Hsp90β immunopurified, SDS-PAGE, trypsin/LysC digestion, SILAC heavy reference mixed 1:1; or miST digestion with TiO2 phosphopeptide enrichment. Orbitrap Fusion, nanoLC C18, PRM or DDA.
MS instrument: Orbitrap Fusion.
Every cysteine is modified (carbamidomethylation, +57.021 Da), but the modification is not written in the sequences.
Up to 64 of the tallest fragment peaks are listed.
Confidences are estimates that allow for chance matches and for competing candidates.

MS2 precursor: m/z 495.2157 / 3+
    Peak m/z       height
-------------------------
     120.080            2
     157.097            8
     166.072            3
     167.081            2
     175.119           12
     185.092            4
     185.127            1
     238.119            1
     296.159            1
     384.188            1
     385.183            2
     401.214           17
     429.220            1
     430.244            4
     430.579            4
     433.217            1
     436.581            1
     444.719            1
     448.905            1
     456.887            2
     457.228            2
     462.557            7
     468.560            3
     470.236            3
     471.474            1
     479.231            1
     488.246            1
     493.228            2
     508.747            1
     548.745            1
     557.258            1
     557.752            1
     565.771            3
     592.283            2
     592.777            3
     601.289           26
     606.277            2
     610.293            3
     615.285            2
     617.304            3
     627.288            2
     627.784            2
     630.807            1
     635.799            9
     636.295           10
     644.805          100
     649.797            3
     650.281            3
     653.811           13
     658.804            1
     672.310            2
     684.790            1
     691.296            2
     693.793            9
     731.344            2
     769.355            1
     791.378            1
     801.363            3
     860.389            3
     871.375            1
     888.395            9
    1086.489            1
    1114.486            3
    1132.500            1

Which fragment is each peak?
{"imm F": 120.080, "a_2": 157.097, "b_2-H2O": 167.081, "y_1": 175.119, "b_2": 185.092, "b_3-H2O": 238.119, "y_3-NH3": 384.188, "b_7(2+)": 385.183, "y_3": 401.214, "internal-SANR": 429.220, "p-H3PO4(3+)": 462.557, "y_4-H3PO4": 470.236, "b_9-H3PO4(2+)": 493.228, "y_8-H3PO4(2+)": 508.747, "y_9-H3PO4(2+)": 565.771, "y_10-H3PO4(2+)": 601.289, "b_11-H3PO4(2+)": 606.277, "y_5-H3PO4": 617.304, "y_11-H3PO4(2+)": 644.805, "y_10(2+)": 650.281, "y_11-H2O(2+)": 684.790, "y_11(2+)": 693.793, "y_6-H3PO4": 731.344, "b_7": 769.355, "y_7-H3PO4": 860.389}

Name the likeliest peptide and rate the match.
PSANRENFS[Phospho]PER - 99%

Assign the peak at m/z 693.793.
m/z 693.793, ion y_11(2+), the last 11 residues (SANRENFSPER), charge 2+.

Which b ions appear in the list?
b2 and b7.

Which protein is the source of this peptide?
E3 ubiquitin-protein ligase RBBP6 (RBBP6, Q7Z6E9), residues 853 to 864.